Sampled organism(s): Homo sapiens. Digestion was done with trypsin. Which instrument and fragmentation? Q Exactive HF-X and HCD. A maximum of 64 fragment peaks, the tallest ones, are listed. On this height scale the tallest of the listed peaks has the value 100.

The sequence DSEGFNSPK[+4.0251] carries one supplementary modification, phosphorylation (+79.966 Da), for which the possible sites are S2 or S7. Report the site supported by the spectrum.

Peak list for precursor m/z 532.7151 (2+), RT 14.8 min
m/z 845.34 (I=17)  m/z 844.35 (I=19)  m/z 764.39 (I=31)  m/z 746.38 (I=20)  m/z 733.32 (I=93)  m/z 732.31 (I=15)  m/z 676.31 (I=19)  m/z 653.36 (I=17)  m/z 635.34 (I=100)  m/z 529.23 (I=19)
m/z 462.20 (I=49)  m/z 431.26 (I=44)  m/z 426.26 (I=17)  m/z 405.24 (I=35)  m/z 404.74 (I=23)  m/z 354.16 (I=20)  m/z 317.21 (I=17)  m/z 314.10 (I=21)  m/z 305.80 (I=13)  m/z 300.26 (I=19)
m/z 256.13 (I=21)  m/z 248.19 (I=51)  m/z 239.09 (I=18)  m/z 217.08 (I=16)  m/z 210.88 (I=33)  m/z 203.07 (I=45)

The site is S7: DSEGFNS[+79.9663]PK[+4.0251]. With the modification on S7 there is a fit to b2 at 203.07, y4 at 529.23 and y6 at 733.32; with it on S2 there is not.

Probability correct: 0.99
Fragment ions: 203.07 b2, 217.08 internal SE, 248.19 y2, 314.10 b3-H2O, 317.21 y3-H3PO4, 431.26 y4-H3PO4, 529.23 y4, 635.34 y6-H3PO4, 676.31 y5, 733.32 y6, 764.39 y7-H3PO4, 844.35 y7-H2O, 845.34 y7-NH3